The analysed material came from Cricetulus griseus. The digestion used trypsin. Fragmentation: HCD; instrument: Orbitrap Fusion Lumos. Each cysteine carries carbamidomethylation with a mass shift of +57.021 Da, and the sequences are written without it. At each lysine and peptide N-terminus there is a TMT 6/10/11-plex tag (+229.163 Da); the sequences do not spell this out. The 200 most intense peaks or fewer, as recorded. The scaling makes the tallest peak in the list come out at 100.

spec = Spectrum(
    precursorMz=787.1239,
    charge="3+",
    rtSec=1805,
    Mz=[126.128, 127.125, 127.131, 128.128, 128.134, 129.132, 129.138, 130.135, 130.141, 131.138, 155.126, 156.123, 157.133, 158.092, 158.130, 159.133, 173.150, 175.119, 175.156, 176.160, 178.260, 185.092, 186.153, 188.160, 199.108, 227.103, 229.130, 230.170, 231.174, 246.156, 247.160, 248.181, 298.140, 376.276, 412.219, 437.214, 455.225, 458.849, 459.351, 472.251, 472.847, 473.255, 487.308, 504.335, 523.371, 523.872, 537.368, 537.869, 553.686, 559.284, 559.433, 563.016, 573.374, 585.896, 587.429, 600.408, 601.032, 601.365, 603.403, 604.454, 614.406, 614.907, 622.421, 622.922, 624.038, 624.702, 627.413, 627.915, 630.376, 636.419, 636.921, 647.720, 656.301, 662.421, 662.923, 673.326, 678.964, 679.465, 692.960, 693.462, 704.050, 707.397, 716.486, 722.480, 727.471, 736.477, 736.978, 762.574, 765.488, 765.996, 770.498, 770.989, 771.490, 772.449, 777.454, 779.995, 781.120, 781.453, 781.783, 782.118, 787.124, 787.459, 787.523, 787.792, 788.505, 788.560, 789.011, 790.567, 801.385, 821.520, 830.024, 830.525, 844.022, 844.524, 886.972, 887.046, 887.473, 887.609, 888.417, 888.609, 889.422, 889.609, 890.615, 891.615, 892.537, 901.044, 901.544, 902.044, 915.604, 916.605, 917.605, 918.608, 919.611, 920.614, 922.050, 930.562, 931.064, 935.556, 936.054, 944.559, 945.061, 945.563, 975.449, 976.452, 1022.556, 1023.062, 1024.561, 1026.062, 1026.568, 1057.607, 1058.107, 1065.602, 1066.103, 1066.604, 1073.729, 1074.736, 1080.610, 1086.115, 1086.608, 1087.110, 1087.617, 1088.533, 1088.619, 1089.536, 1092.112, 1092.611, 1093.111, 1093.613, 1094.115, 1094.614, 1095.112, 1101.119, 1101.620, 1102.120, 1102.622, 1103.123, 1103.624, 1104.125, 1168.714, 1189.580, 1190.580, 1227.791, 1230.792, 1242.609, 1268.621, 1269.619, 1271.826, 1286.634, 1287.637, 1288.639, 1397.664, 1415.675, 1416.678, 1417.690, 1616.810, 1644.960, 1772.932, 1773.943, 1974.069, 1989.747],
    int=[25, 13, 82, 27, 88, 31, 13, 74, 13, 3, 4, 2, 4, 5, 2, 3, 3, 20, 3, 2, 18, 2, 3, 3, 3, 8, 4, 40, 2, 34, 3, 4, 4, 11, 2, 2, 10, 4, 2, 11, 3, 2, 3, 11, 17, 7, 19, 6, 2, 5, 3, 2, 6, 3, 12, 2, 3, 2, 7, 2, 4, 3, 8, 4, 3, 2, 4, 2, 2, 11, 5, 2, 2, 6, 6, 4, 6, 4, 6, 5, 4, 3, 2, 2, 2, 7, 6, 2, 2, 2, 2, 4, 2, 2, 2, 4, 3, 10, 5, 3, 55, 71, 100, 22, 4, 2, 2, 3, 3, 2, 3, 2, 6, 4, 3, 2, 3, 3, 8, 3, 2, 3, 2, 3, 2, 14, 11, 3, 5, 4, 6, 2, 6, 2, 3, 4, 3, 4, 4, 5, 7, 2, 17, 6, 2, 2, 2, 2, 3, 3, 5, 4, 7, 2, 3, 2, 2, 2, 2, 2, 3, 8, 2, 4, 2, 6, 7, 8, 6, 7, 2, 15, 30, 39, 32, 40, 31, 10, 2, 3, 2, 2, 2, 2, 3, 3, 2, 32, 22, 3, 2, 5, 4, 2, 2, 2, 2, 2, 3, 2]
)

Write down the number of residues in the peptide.
15 residues.

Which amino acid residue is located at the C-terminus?
Residue: arginine (R).

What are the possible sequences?
KKEPTISSQNSPEAR
Probability correct: 0.99
Other possibilities: none

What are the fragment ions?
  128.134 tag reporter
  127.131 tag reporter
  130.135 tag reporter
  787.459 parent^3+i
  787.124 parent^3
  230.170 tag ion
  246.156 y2
  1286.634 y12
  129.132 tag reporter
  128.128 tag reporter
  126.128 tag reporter
  787.792 parent^3+2i
  1287.637 y12+i
  175.119 y1
  537.368 b3^2
  975.449 y9
  901.044 b10^2
  127.125 tag reporter
  130.141 tag reporter
  129.138 tag reporter
  587.429 b1
  472.251 y4
  636.419 b5^2
  901.544 b10^2+i
  455.225 y4-NH3
  781.453 parent-NH3^3
  227.103 internal EP
  1088.533 y10
  888.417 y8
  945.061 b11^2+i
  736.477 b7^2
  537.869 b3^2+i
  844.022 b9^2
  692.960 b6^2
  736.978 b7^2+i
  976.452 y9+i
  158.092 y1-NH3
  559.284 y5
  1415.675 y13
  636.921 b5^2+i
  693.462 b6^2+i
  781.783 parent-NH3^3+i
  944.559 b11^2
  1058.107 b13^2+i
  229.130 y2-NH3
  935.556 b11-H2O^2
  844.524 b9^2+i
  627.413 b5-H2O^2
  673.326 y6
  779.995 b8^2
  1089.536 y10+i
  298.140 internal PEA
  770.989 b8-H2O^2
  936.054 b11-H2O^2+i
  1416.678 y13+i
  781.120 parent-H2O^3
  199.108 internal PT
  131.138 tag reporter
  1189.580 y11
  487.308 internal KE
  472.847 b2^2
  887.473 y14^2+i
  559.433 a1
  1269.619 y12-NH3
  801.385 y7
  1057.607 b13^2
  1268.621 y12-H2O
  902.044 b10^2+2i
  585.896 b4^2
  247.160 y2+i
  1073.729 b3
  886.972 y14^2
  1288.639 y12+2i
  782.118 parent-NH3^3+2i
  892.537 b10-NH3^2
  889.422 y8+i
  1773.943 y14+i
  727.471 b7-H2O^2
  627.915 b5-H2O^2+i
  1772.932 y14
  231.174 tag ion+i
  656.301 y6-NH3
  945.563 b11^2+2i
  1397.664 y13-H2O
  1074.736 b3+i
  771.490 b8-H2O^2+i
  1271.826 b5
  1190.580 y11+i
  185.092 internal SP
  473.255 y4+i
  1417.690 y13+2i

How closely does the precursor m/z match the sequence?
The deviation from the calculated m/z of 787.1231 is +1.0 ppm.

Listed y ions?
y1, y2, y4, y5, y6, y7, y8, y9, y10, y11, y12, y13 and y14.

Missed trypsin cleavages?
Yes; the enzyme missed 2, after K1 and K2.